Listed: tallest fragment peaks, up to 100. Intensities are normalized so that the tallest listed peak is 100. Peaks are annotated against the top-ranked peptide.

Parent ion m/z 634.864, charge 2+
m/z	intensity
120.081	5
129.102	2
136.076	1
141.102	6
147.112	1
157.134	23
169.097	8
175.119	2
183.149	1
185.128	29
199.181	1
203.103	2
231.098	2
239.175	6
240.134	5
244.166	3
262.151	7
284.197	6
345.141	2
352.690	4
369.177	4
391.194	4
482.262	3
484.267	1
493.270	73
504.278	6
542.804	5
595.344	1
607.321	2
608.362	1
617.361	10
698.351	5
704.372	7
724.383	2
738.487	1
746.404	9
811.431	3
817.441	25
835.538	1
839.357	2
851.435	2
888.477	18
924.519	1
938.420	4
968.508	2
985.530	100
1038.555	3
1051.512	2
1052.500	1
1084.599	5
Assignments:
175.119 → y1 +R
262.151 → y2 +S
391.194 → y3 +E
504.278 → y4 +L
617.361 → y5 +L
746.404 → y6 +E
817.441 → y7 +A
888.477 → y8 +A
985.530 → y9 +P
493.270 → y9++
1084.599 → y10 +V
542.804 → y10++
185.128 → b2 +AL
284.197 → b3 +V
968.508 → y9-NH3
484.267 → y9-H2O++
157.134 → a2
141.102 → internal PA-CO
169.097 → internal PA
240.134 → internal PAA
369.177 → internal PAAE
482.262 → internal PAAEL
595.344 → internal PAAELL
Ranking:
* ALVPAAELLESR, probability 99%
Modifications: none; Monoisotopic mass: 1267.7136 Da; Bonds covered: 10 of 11; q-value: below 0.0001; Neutral mass: 1267.713 Da

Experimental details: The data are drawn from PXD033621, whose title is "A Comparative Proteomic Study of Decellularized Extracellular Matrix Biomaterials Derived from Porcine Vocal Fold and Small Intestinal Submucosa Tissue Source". Origin (species): Sus scrofa. Sample conditions: material: vocal fold; treatment: native (not decellularized). The protease here was trypsin. These spectra were measured on Orbitrap Fusion.